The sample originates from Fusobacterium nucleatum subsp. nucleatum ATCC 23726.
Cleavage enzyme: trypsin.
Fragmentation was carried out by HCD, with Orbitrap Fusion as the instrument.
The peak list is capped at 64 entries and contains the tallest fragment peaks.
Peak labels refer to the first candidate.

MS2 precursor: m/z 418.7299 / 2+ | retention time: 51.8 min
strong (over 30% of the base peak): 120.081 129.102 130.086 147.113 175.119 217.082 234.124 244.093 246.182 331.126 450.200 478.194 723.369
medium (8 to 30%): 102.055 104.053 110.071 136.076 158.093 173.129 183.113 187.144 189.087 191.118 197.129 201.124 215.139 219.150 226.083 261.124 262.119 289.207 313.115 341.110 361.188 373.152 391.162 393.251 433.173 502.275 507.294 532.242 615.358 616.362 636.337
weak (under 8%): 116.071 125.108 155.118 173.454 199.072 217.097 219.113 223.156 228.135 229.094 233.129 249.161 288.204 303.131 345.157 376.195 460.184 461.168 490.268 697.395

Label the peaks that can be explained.
147.11 (y1); 246.18 (y2); 393.25 (y3); 507.29 (y4); 636.34 (y5); 723.37 (y6); 201.12 (b2); 129.10 (y1-H2O); 130.09 (y1-NH3); 490.27 (y4-NH3); 183.11 (b2-H2O); 173.13 (a2); 313.12 (internal SEN-H2O); 331.13 (internal SEN); 361.19 (internal NFV); 373.15 (internal ENF-H2O); 391.16 (internal ENF); 478.19 (internal SENF); 102.06 (immonium E); 120.08 (immonium F)

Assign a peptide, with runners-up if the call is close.
  LSENFVK 99%

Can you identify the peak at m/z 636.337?
m/z 636.337 is identified as y5, representing the last 5 residues (ENFVK), charge 1+.

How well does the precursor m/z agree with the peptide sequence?
Calculated m/z 418.7293 implies an error of +1.5 ppm.